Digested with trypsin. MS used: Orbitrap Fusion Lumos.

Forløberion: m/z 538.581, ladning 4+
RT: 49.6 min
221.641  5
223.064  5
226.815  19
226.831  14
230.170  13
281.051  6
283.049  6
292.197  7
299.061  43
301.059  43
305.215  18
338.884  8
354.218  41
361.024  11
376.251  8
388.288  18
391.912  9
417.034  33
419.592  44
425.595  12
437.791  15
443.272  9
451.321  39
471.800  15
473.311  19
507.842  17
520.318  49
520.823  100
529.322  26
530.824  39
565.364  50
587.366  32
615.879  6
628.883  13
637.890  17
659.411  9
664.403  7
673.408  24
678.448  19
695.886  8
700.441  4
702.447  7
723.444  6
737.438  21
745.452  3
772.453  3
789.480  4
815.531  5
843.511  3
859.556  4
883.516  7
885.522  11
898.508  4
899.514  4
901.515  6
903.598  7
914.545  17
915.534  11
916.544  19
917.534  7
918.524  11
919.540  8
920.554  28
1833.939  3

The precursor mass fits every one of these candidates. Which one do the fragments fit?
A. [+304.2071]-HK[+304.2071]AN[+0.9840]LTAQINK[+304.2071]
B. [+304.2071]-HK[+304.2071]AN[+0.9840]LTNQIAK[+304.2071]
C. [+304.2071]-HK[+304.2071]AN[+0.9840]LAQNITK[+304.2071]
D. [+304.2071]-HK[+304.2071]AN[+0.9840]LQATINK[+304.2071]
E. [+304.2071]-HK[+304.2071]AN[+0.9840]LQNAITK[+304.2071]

A
Series b and y, matched ions: 15 for A, 11 for B, 9 for C, 12 for D and 9 for E.

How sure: confident, 99%
Assigned peaks:
mz,ion
565.364,y2
354.218,b4 3+
451.321,y1
530.824,b4 2+
587.366,b5 2+
673.408,b7 2+
737.438,b8 2+
473.311,b3 2+
678.448,y3
305.215,tag ion
637.890,b6 2+
437.791,b2 2+
628.883,b6-H2O 2+
425.595,b6 3+
391.912,b5 3+
292.197,b2 3+
664.403,b7-H2O 2+
221.641,b1 2+
789.480,y4-NH3